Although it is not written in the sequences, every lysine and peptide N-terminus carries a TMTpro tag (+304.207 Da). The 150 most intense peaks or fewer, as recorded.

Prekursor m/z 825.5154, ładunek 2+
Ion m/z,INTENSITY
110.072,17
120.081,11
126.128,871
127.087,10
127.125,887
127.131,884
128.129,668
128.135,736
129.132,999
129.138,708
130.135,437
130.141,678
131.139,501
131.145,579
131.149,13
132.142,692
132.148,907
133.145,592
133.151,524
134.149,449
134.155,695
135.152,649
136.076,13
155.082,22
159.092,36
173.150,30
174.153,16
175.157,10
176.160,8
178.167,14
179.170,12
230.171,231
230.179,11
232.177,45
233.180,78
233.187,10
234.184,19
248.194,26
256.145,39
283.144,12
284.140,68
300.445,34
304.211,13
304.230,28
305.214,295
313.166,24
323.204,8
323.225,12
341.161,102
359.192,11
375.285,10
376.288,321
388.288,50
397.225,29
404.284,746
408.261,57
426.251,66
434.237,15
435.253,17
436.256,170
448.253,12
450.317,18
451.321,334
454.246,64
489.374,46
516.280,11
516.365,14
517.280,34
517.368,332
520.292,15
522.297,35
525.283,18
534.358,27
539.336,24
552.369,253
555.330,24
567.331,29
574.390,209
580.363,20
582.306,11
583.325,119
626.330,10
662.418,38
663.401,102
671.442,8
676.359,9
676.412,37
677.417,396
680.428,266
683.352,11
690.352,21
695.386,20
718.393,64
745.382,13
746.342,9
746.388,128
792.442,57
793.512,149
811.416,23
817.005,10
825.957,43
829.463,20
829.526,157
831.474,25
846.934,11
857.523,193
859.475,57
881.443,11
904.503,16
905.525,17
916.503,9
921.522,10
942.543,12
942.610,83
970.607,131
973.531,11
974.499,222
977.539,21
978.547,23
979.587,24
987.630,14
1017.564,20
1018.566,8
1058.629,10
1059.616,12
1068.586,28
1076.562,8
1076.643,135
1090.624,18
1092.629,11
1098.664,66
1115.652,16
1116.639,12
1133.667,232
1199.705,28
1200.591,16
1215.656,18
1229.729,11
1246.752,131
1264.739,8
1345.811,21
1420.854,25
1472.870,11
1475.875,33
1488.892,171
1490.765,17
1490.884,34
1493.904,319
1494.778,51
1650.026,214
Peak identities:
- 451.32: y1
- 552.37: y2
- 680.43: y3
- 793.51: y4
- 979.59: y5
- 1076.64: y6
- 1133.67: y7
- 567.33: y7++
- 1246.75: y8
- 404.28: b1
- 517.37: b2
- 574.39: b3
- 671.44: b4
- 857.52: b5
- 970.61: b6
- 1098.66: b7
- 1199.71: b8
- 534.36: y2-H2O
- 662.42: y3-H2O
- 663.40: y3-NH3
- 1058.63: y6-H2O
- 1059.62: y6-NH3
- 1115.65: y7-H2O
- 1116.64: y7-NH3
- 1229.73: y8-NH3
- 376.29: a1
- 489.37: a2
- 829.53: a5
- 942.61: a6
- 817.01: parent-NH3++
- 1650.03: parent
- 127.09: int. GP-CO
- 155.08: int. GP
- 256.15: int. PW-CO
- 284.14: int. PW
- 341.16: int. GPW
- 397.23: int. PWI
- 454.25: int. IGPW
- 525.28: int. PWIQ
- 626.33: int. PWIQT
- 159.09: immonium W
- 305.21: whole tag
- 126.13: tag reporter
- 127.13: tag reporter
- 127.13: tag reporter
- 128.13: tag reporter
- 128.14: tag reporter
- 129.13: tag reporter
- 129.14: tag reporter
- 130.14: tag reporter
- 130.14: tag reporter
- 131.14: tag reporter
- 131.15: tag reporter
- 131.15: tag reporter
- 132.14: tag reporter
- 132.15: tag reporter
- 133.15: tag reporter
- 133.15: tag reporter
- 134.15: tag reporter
- 134.16: tag reporter
- 135.15: tag reporter
ID: VIGPWIQTK
Match confidence: 0.99
Formula: C66[13C]14H130N14[15N]4O18
Intensity explained: 83%
Bonds covered: 8 of 8
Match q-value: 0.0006
Protein match: Alpha-actinin-1 (ACTN1, P12814)
Residues: 641-649
Observed mass: 1649.016 Da
Termini: one end was not made by the enzyme

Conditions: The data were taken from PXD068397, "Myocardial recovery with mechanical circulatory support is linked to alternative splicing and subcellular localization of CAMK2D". Source species: Homo sapiens. Digestion enzyme: trypsin. Instrument = Q Exactive HF-X. Peaks come from MaxQuant's processed lists, in which most multiply charged fragments are given as 1+.